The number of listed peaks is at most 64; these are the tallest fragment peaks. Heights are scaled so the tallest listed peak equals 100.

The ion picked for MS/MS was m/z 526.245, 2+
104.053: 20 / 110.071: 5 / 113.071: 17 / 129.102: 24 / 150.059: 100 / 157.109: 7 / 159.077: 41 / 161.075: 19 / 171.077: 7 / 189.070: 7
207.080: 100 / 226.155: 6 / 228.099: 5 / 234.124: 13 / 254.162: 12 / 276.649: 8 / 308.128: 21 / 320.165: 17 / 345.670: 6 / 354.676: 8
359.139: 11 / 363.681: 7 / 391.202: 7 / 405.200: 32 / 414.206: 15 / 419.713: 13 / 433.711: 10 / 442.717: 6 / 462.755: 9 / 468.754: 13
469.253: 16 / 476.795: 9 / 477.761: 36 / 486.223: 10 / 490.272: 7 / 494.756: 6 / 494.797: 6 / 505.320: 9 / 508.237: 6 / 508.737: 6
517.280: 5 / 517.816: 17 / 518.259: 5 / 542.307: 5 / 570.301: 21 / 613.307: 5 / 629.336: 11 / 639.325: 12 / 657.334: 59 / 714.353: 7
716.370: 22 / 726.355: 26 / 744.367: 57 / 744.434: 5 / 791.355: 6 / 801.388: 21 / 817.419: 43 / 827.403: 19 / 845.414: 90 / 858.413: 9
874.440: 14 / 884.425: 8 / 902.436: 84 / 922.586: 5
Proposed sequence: RPNTTSSTGM, 99%
Modified residues: none; Share of listed intensity explained: 68%; Bond coverage: 7 of 9; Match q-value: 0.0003; Protein: WAS/WASL-interacting protein family member 2 (WIPF2, Q8TF74); Location: 161-170; Taxon: Homo sapiens; Neutral mass: 1050.475 Da
Fragment assignments: M immonium (104.05), y1 (150.06), int TG (159.08), y2-H2O (189.07), y2 (207.08), b2 (254.16), b5-H2O 2+ (276.65), y3 (308.13), b6-H2O 2+ (320.17), b7-H2O 2+ (363.68), b8-H2O 2+ (414.21), b9-H2O 2+ (442.72), b4 (469.25), a5 (542.31), b5 (570.30), a6 (629.34), b6-H2O (639.33), b6 (657.33), a7 (716.37), b7-H2O (726.36), b7 (744.37), a8 (817.42), b8-H2O (827.40), b8 (845.41), a9 (874.44), b9-H2O (884.43), b9 (902.44)

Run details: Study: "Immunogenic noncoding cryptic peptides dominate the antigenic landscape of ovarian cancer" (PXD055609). The sample under study is from Homo sapiens. Experimental condition: clinical group: metastatic ovarian cancer; extract: HLA class I immunopeptidome. The peptides were measured without protease digestion. How were the spectra acquired? On Orbitrap Eclipse, using HCD.